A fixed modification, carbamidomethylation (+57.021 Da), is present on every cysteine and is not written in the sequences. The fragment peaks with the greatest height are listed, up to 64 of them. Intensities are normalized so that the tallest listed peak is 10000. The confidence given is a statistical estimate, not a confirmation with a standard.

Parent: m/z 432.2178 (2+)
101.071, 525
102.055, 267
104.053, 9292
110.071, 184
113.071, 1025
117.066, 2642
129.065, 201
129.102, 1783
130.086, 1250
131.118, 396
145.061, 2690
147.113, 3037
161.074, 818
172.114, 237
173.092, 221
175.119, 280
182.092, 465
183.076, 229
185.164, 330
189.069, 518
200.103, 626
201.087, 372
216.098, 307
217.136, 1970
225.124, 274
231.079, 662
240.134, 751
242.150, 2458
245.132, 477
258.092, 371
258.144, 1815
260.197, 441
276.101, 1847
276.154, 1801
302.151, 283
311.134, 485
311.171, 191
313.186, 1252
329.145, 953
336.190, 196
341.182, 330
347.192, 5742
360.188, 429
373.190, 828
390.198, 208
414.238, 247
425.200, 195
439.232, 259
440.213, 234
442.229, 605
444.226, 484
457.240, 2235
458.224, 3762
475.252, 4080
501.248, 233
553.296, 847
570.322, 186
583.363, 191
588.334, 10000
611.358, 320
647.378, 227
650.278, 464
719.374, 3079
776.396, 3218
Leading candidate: SGMLQAEK
Confidence: 99%
Alternatives: none
Theoretical neutral mass: 862.4219 Da
Matched intensity: 88%
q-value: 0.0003
Stretches of unproven order: none
Explained peaks: y5 at 588.334 | Imm-M at 104.053 | y3 at 347.192 | y4 at 475.252 | y4-NH3 at 458.224 | y7 at 776.396 | y6 at 719.374 | y1 at 147.113 | b2 at 145.061 | a2 at 117.066 | int(LQ) at 242.150 | y4-H2O at 457.240 | int(ML-CO) at 217.136 | b3 at 276.101 | y2-H2O at 258.144 | y2 at 276.154 | y1-H2O at 129.102 | int(LQA) at 313.186 | y1-NH3 at 130.086 | int(QAE) at 329.145 | int(MLQ) at 373.190 | int(GM-CO) at 161.074 | int(QA) at 200.103 | int(LQAE) at 442.229 | Imm-Q at 101.071 | int(GM) at 189.069 | int(QAE-H2O) at 311.134 | int(MLQA) at 444.226 | int(ML) at 245.132 | y6^2 at 360.188 | int(AE) at 201.087 | b3-H2O at 258.092 | int(GML) at 302.151 | Imm-E at 102.055 | int(AE-H2O) at 183.076 | int(AE-CO) at 173.092 | y5-H2O at 570.322

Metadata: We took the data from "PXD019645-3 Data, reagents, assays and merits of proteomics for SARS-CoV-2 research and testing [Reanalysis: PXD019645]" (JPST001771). Sample details: material: cells. The peptides result from digestion with trypsin. The spectra were recorded on Orbitrap Fusion Lumos.